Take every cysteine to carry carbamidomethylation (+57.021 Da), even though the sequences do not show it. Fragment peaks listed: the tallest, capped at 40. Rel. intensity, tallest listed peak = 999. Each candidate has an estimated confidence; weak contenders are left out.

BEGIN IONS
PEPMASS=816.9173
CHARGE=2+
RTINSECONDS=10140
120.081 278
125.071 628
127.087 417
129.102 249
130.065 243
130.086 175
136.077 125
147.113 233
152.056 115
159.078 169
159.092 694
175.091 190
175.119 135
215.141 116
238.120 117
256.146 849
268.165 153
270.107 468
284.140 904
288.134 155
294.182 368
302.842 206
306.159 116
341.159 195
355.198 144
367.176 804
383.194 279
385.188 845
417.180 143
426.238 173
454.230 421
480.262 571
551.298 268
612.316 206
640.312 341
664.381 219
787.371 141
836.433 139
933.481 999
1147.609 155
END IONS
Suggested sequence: AMPWTLPGDLAWFK
Estimated confidence: secure
Chemical formula: C80H113N17O18S
Monoisotopic mass: 1631.8170 Da
Mass error: +1.9 ppm
Share of listed intensity explained: 60%
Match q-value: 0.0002
Source protein: Dihydrofolate reductase (folA, B4F2I5)
Protein positions: 20-33
Labelled peaks: 933.481: y8, 385.188: int. PWT, 367.176: int. PWT-H2O, 159.092: W immonium, 480.262: y3, 270.107: int. PGD, 454.230: int. PGDLA, 294.182: y2, 640.312: int. PGDLAW, 383.194: int. LPGD, 120.081: F immonium, 551.298: y4, 129.102: y1-H2O, 147.113: y1, 664.381: y5, 175.091: a2, 130.086: y1-NH3, 1147.609: y10, 268.165: int. LPG, 836.433: y7

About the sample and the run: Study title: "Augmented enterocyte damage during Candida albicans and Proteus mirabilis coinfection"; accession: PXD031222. The study covers Candida albicans and Proteus mirabilis HI4320. Conditions of this sample: strain: HI4320; medium: KBM cell culture medium; treatment: none (unconditioned medium); time: 5 h. Digest: trypsin. Mass spectrometer: Q Exactive HF.